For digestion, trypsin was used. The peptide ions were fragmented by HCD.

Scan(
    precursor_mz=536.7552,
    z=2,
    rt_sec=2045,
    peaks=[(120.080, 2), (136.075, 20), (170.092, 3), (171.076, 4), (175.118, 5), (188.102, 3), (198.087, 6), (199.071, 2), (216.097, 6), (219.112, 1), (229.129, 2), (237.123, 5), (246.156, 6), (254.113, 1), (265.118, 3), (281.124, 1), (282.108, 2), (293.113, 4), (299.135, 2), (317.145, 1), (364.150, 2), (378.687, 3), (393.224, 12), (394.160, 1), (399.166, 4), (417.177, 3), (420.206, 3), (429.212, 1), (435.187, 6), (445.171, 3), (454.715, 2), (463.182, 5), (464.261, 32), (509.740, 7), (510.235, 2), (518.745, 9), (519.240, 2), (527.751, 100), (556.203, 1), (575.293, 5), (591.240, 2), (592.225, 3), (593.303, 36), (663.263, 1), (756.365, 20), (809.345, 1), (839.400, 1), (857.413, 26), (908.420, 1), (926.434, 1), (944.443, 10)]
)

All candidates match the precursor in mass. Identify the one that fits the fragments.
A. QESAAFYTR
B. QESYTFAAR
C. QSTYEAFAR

Answer C: QSTYEAFAR. Matches among the b and y ions: 2 for A, 4 for B and 12 for C.

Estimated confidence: 99%
Peak assignments:
| m/z | ion |
|---|---|
| 527.751 | parent-H2O^2 |
| 593.303 | y5 |
| 464.261 | y4 |
| 857.413 | y7 |
| 756.365 | y6 |
| 136.075 | imm Y |
| 393.224 | y3 |
| 944.443 | y8 |
| 198.087 | b2-H2O |
| 246.156 | y2 |
| 216.097 | b2 |
| 175.118 | y1 |
| 237.123 | internal-TY-CO |
| 463.182 | b4-NH3 |
| 575.293 | y5-H2O |
| 293.113 | internal-YE |
| 188.102 | a2 |
| 378.687 | y6^2 |
| 265.118 | internal-TY |
| 420.206 | y7-H2O^2 |
| 592.225 | b5-NH3 |
| 299.135 | b3-H2O |
| 199.071 | b2-NH3 |
| 120.080 | imm F |
| 364.150 | internal-YEA |
| 591.240 | b5-H2O |
| 229.129 | y2-NH3 |
| 926.434 | y8-H2O |
| 663.263 | b6-NH3 |
| 394.160 | internal-TYE |
| 839.400 | y7-H2O |
| 317.145 | b3 |
| 219.112 | internal-AF |
| 429.212 | y7^2 |
| 809.345 | b7-H2O |